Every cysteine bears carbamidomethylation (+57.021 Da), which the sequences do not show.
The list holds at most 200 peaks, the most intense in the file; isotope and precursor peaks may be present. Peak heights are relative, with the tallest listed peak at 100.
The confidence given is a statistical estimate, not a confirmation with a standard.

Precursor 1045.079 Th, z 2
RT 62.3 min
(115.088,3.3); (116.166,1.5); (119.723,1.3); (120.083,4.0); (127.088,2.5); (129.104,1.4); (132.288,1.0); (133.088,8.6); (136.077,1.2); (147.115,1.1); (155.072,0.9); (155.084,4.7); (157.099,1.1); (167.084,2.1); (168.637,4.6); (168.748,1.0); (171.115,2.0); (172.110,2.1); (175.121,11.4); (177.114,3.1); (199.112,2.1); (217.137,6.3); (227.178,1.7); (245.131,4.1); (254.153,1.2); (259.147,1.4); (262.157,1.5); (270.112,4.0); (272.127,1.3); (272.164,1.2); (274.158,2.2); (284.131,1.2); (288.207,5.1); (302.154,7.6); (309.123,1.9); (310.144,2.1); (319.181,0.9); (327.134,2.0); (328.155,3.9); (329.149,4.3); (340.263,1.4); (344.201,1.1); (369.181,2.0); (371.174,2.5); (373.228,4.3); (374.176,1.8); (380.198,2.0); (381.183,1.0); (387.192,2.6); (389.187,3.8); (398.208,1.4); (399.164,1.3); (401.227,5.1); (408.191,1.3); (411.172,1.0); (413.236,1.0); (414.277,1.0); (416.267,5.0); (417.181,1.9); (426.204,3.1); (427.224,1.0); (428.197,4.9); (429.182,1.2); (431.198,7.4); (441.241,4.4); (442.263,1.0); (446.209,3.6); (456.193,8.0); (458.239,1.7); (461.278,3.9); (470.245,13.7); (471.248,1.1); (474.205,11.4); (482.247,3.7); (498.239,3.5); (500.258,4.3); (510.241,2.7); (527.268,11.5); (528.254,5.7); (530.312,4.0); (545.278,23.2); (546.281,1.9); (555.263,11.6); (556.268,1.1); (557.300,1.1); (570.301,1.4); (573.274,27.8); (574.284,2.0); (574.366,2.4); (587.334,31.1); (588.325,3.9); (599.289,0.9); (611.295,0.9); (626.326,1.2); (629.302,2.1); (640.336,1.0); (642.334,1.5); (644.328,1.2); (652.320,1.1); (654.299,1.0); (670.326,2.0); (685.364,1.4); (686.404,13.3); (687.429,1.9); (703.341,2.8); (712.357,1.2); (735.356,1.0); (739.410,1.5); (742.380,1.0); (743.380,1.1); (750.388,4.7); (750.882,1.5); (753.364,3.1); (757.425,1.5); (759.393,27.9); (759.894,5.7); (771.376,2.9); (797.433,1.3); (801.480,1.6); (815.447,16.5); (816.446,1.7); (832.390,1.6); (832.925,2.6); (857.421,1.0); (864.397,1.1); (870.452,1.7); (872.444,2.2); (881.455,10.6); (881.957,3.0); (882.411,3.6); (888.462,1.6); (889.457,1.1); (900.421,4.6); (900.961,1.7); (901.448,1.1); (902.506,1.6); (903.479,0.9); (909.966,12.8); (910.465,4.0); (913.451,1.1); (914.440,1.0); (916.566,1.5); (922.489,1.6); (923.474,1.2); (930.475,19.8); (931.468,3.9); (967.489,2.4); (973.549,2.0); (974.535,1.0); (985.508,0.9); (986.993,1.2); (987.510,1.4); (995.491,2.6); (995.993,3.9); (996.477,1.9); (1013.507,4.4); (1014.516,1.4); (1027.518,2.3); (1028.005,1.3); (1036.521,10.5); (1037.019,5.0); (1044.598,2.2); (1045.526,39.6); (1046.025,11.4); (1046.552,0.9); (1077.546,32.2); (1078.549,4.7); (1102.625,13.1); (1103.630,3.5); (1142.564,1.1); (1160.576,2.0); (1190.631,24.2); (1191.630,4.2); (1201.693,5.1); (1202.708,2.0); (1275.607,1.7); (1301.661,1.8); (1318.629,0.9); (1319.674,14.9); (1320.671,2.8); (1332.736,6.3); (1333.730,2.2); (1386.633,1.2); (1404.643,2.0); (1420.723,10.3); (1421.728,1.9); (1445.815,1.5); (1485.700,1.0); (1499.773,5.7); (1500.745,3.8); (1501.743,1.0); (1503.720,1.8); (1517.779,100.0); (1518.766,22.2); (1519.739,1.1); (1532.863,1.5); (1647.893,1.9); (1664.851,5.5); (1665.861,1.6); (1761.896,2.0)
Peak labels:
y1: 147.115
y4: 461.278
y5: 574.366
y8: 916.566
y10: 1102.625
y11: 1201.693
y12: 1332.736
y13: 1445.815
y14: 1532.863
y15: 1647.893
b2: 171.115
b3: 272.164
b6: 557.300
b7: 644.328
b8: 757.425
b9: 888.462
y1-H2O: 129.104
y15-H2O^2+: 815.447
b3-H2O: 254.153
b7-H2O: 626.326
b8-H2O: 739.410
b9-H2O: 870.452
y10 isotope: 1103.630
y12 isotope: 1333.730
Call: VATGLDSLMVGETQILSQVK (very likely, 90%)
Formula: C90H157N23O31S; Matched intensity: 8%; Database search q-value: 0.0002; Neutral mass: 2088.143 Da; Stretches of unproven order: V1-A2, G4-L5, G11-E12, T13-I15, S17-V19
Further peaks fit a co-eluting peptide: VGDGPFPTELFDEVGNQIR (2+, m/z 1045.53): b2 157.099, y1 175.121, b3 272.127, y2 288.207, b4 329.149, y3 416.267, b5 426.204, y4 530.312, b6 573.274, y5 587.334, b7 670.326, y6 686.404, b8 771.376, b9 900.421, y8 930.475, b10 1013.507, y9 1077.546, b11 1160.576, y10 1190.631, b12 1275.607, y11 1319.674, b13 1404.643, y12 1420.723, b14 1503.720, y13 1517.779, y14 1664.851, y15 1761.896

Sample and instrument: Conditions of this sample: material: bacterial cells; medium: meat simulation medium; time: exponential growth phase. The enzyme used for digestion was trypsin. These are HCD spectra acquired on Q Exactive HF-X.